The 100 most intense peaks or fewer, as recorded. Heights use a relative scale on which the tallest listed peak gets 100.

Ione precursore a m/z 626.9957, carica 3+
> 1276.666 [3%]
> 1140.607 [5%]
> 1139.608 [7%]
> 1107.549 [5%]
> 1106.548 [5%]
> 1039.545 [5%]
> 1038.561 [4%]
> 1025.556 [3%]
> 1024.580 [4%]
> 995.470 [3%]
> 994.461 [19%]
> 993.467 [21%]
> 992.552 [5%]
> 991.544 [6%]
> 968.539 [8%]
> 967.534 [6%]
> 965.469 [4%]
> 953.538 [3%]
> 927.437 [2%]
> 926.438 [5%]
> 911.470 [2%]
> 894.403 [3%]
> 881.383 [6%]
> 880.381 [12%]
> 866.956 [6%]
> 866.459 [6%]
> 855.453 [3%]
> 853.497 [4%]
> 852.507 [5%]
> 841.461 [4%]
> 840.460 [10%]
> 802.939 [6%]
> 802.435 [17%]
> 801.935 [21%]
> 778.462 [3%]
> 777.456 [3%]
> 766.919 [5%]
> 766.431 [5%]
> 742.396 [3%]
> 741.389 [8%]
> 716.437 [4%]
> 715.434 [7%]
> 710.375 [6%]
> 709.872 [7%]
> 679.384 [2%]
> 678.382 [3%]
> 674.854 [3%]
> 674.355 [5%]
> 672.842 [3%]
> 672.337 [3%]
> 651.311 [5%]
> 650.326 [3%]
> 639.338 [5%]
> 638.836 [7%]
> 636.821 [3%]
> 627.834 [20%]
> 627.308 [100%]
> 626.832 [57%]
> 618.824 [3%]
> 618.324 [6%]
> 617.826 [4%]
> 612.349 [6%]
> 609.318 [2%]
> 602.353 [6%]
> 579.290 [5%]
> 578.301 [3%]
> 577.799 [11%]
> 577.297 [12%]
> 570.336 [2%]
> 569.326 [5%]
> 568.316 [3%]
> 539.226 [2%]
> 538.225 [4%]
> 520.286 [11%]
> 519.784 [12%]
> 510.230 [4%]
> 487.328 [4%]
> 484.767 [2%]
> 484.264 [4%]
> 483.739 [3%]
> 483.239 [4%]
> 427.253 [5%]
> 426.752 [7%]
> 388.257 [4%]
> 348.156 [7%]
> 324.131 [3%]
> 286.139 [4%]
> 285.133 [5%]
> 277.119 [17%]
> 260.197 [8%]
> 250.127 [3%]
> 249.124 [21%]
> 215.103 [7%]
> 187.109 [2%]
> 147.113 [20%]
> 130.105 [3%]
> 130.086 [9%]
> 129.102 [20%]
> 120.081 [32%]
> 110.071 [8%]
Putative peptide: FEALAAHDAIVESHGALK (99%)
Chemical formula: C84H131N23O26
Calculated monoisotopic mass: 1877.9636 Da
Organism: Cellulophaga lytica
Identified fragments:
m/z 110.071: imm. H
m/z 120.081: imm. F
m/z 129.102: y1-H2O
m/z 130.086: y1-NH3
m/z 130.105: y1-H2O+i
m/z 147.113: y1
m/z 249.124: a2
m/z 250.127: a2+i
m/z 260.197: y2
m/z 277.119: b2
m/z 324.131: int(AHD)
m/z 348.156: b3
m/z 388.257: y4
m/z 612.349: y6
m/z 638.836: y12(2+)
m/z 639.338: y12(2+)+i
m/z 674.355: y13(2+)
m/z 674.854: y13(2+)+i
m/z 709.872: y14(2+)
m/z 710.375: y14(2+)+i
m/z 741.389: y7
m/z 742.396: y7+i
m/z 801.935: y16(2+)
m/z 802.435: y16(2+)+i
m/z 802.939: y16(2+)+2i
m/z 840.460: y8
m/z 841.461: y8+i
m/z 866.459: y17(2+)
m/z 866.956: y17(2+)+i
m/z 926.438: b9
m/z 927.437: b9+i
m/z 953.538: y9
m/z 1024.580: y10
m/z 1139.608: y11
m/z 1140.607: y11+i
m/z 1276.666: y12
Apparently also in the isolation window: VDADHIDNLIK/2 at m/z 626.83, with b2 215.103, b3 286.139, y4 487.328, b5 538.225, y5 602.353, b6 651.311, y6 715.434, b8 880.381, b9 993.467, y9 1038.561, b10 1106.548

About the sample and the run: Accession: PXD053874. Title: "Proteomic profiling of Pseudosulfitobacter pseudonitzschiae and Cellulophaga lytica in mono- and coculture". The study's record names Cellulophaga lytica and Pseudosulfitobacter pseudonitzschiae. Conditions of this sample: material: cells from agar colonies; medium: RMAR agar (1.2% agar). Proteolysis was carried out with trypsin. Recorded with HCD fragmentation (instrument: Orbitrap Exploris 480).